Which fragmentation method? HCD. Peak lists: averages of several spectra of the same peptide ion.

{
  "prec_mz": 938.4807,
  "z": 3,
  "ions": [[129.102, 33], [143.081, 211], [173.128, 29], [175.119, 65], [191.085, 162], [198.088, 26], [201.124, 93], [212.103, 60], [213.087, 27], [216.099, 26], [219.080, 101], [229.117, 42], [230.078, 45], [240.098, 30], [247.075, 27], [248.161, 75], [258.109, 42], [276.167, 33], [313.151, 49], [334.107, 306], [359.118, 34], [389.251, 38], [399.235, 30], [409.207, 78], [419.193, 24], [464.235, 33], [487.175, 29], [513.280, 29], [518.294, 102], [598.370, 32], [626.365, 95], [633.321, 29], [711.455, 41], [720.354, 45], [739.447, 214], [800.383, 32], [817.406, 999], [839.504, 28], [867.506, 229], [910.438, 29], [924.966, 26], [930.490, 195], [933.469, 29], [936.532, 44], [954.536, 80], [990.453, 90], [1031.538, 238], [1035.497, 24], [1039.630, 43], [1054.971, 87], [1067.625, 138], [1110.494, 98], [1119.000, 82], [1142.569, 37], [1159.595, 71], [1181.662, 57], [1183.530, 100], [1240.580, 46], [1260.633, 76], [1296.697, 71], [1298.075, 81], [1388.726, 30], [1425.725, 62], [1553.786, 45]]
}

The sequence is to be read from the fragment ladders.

The precursor ion at m/z 938.4807 carries charge 3+, so its neutral mass is 2812.420 Da.

y series, C-terminal end first, starting from the mass of water plus a proton (19.018):
y1 175.119: +156.101 = R
y2 276.167: +101.048 = T
y3 389.251: +113.084 = L/I
y4 518.294: +129.043 = E
y5 633.321: +115.027 = D
y6 720.354: +87.033 = S
y7 817.406: +97.052 = P
y8 930.490: +113.084 = L/I
y9 1031.538: +101.048 = T
y10 1159.595: +128.057 = Q
y11 1260.633: +101.038 = T
From the last y ion to the whole peptide (MH+): 1552.79 = an unassigned stretch

b ladder as read from the N-terminus, with a proton (1.007) as the base:
b? 399.235: +398.228 = an unassigned stretch
b? 513.280: +114.045 = N
b? 626.365: +113.085 = L/I
b? 739.447: +113.082 = L/I
b? 867.506: +128.059 = Q
b? 954.536: +87.030 = S
b? 1067.625: +113.089 = L/I
b? 1181.662: +114.037 = N
b? 1296.697: +115.035 = D
b? 1425.725: +129.028 = E
b? 1553.786: +128.061 = Q

That gives [gap 398.228]NLLQSLNDEQTQTLPSDELTR; these steps do not settle the rest. L = Leu or Ile.

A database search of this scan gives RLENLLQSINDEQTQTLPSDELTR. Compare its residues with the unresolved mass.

398.228 Da is RLE, whose residues add up to 398.228.
Its calculated mass is 2812.420 Da, and the precursor gives 2812.420.

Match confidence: very high, 99%
Marked peaks: y1 = 175.119 | y2 = 276.167 | y3 = 389.251 | y4 = 518.294 | y5 = 633.321 | y6 = 720.354 | y7 = 817.406 | y7 2+ = 409.207 | y8 = 930.490 | y9 = 1031.538 | y10 = 1159.595 | y11 = 1260.633 | b3 = 399.235 | b4 = 513.280 | b5 = 626.365 | b6 = 739.447 | b7 = 867.506 | b8 = 954.536 | b9 = 1067.625 | b10 = 1181.662 | b11 = 1296.697 | b12 = 1425.725 | b13 = 1553.786 | y7-NH3 = 800.383 | y10-NH3 = 1142.569 | b8-H2O = 936.532 | b16-H2O 2+ = 933.469 | a5 = 598.370 | a6 = 711.455 | a7 = 839.504 | a9 = 1039.630 | internal SI-CO = 173.128 | internal QS-H2O = 198.088 | internal SI = 201.124 | internal QS = 216.099 | internal ND = 230.078 | internal EQ-H2O = 240.098 | internal EQ = 258.109 | internal NDE = 359.118 | internal NDEQ = 487.175